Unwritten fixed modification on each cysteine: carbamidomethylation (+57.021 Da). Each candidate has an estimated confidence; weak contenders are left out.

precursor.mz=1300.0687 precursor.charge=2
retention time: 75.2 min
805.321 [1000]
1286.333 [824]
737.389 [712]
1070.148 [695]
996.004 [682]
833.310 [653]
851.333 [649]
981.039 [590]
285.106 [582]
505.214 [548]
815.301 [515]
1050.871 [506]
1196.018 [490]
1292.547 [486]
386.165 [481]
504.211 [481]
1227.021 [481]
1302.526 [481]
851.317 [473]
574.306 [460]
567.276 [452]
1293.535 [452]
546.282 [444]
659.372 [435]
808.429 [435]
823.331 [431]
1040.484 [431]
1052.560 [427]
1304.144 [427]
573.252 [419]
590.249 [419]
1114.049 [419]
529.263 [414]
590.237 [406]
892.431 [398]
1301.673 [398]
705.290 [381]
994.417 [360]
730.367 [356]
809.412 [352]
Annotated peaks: 737.389 y6 | 808.429 y7 | 285.106 b2 | 590.249 b5 | 851.317 b7 | 833.310 b7-H2O | 823.331 a7
First choice: [Delta:H(2)C(2)]-EEFASTCPDDEEIELAYEQVAK
Probability correct: 0.40
Also possible: something unlisted (0.60)
Precursor neutral mass: 2598.123 Da

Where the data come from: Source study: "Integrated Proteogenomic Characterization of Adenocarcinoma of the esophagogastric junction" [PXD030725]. The sample originates from Homo sapiens. Sample conditions: material: esophagogastric junction tissue. Peptides were generated by digestion with trypsin. The spectra were recorded on autoflex.